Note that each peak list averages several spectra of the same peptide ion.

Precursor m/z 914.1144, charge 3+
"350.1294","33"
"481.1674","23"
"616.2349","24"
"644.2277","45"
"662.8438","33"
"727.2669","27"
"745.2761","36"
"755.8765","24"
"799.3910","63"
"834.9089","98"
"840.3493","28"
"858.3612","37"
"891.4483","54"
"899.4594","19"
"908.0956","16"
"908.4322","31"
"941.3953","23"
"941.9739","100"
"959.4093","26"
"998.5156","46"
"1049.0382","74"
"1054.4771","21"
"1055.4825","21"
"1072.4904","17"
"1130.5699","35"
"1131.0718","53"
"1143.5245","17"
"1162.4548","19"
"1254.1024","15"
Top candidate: FSDMYTLTIASADPQSISANKPVHF, probability 90%
Modifications: none
Bonds covered: 11 of 24
Order not fixed by the main ion series: F1-D3, A12-D13, P14-I17, S18-F25
Peak annotations:
899.4594	y8
662.8438	y12^2
755.8765	y14^2
799.3910	y15^2
834.9089	y16^2
891.4483	y17^2
941.9739	y18^2
998.5156	y19^2
1049.0382	y20^2
1130.5699	y21^2
350.1294	b3
481.1674	b4
644.2277	b5
745.2761	b6
858.3612	b7
959.4093	b8
1072.4904	b9
1143.5245	b10
727.2669	b6-H2O
840.3493	b7-H2O
941.3953	b8-H2O
1054.4771	b9-H2O
616.2349	a5
908.0956	p-H2O^3
908.4322	p-NH3^3
1055.4825	b9-H2O M+1
1131.0718	y21^2 M+1

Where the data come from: The biological material was derived from Zea mays. Dissociation method: CID.